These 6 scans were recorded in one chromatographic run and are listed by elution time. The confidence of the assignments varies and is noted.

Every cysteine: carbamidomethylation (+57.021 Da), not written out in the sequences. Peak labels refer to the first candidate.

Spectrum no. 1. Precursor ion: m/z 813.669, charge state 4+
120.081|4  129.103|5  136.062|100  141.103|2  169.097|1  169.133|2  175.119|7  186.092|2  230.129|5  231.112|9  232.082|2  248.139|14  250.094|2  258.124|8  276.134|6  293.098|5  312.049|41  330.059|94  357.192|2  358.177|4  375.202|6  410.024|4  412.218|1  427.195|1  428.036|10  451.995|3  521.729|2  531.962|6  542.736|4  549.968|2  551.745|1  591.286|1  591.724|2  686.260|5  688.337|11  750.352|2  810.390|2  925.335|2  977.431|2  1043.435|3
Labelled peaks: 175.119 is y1 +R | 591.286 is y6 | 688.337 is y7 +P | 810.390 is y24 3+
Sequence: KLPSVQVADVEATQQEEKPVAGSTAPASSGNR (30%); or other (70%)

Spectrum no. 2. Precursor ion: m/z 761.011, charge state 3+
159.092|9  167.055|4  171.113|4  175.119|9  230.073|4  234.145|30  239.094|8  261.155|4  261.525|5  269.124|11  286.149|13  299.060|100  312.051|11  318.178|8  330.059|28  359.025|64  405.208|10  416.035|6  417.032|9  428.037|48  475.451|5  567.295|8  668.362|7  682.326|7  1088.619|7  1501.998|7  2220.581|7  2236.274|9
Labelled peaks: no assignments
Sequence: no confident match

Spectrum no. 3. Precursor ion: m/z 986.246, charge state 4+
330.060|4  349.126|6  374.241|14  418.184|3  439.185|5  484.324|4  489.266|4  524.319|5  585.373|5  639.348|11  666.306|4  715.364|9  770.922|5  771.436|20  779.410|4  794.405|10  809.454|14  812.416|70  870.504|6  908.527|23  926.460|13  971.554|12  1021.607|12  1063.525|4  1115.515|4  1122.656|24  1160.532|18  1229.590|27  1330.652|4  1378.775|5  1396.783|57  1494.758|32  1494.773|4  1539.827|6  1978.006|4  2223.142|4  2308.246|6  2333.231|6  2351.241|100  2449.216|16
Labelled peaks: no assignments
Sequence: unknown

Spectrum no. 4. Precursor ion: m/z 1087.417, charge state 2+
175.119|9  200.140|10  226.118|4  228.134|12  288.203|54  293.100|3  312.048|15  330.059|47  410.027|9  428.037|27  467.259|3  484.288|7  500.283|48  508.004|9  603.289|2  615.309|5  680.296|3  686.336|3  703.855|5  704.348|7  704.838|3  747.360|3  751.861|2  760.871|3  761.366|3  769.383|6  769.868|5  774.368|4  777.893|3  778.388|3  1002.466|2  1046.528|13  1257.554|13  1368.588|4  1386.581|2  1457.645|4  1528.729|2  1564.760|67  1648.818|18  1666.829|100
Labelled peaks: no assignments
Sequence: not identified

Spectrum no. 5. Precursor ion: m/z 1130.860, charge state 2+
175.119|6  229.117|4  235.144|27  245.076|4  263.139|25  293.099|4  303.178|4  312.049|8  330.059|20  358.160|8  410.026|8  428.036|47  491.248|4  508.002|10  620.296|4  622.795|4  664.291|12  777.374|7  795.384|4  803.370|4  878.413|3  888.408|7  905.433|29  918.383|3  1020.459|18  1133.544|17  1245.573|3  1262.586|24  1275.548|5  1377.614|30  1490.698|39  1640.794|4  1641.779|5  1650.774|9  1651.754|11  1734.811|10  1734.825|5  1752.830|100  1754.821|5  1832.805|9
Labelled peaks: no assignments
Sequence: no peptide assigned

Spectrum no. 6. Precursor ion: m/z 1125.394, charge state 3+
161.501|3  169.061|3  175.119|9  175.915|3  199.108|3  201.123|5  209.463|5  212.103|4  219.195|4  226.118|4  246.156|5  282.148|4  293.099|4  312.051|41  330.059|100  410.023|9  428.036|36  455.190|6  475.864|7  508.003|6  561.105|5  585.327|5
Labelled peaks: no assignments
Sequence: unassigned

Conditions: Protease for the digest: trypsin.